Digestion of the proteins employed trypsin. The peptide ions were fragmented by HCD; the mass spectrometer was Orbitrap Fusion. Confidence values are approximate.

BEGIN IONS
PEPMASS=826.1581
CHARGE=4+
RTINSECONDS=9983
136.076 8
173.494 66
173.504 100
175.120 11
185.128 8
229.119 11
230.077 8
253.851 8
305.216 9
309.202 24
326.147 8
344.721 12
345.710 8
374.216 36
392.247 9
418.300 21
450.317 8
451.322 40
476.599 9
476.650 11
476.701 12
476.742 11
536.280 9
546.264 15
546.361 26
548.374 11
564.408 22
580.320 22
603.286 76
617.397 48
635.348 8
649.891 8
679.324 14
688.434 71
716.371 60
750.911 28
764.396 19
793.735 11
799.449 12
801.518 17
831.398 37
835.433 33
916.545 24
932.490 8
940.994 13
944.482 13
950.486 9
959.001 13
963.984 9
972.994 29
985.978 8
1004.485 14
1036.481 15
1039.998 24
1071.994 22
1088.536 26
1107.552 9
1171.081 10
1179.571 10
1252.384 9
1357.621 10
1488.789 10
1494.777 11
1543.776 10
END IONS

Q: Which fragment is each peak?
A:
y1	175.12
int(AL)	185.13
int(LD)	229.12
int(DN)	230.08
tag ion	305.22
y4	374.22
b1	418.30
y6	546.26
b2	546.36
y7	603.29
b3	617.40
y15^2	679.32
b4	688.43
y8	716.37
b12^2	750.91
b5	801.52
y9	831.40
b6	916.55
y10	944.48
b16-18^2	963.98
b16^2	972.99
y22-64^2	1004.49
y22^2	1036.48
y23-64^2	1040.00
y23^2	1071.99
y12	1088.54
b19^2	1107.55
b21^2	1179.57

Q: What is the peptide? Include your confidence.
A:
* [TMTpro]-LQAALDNEAGGRPAM[Oxidation]EPGN[Deamidated]GSLDLGGDAAGR - 95%

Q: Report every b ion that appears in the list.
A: b1, b2, b3, b4, b5, b6, b12, b16, b19 and b21.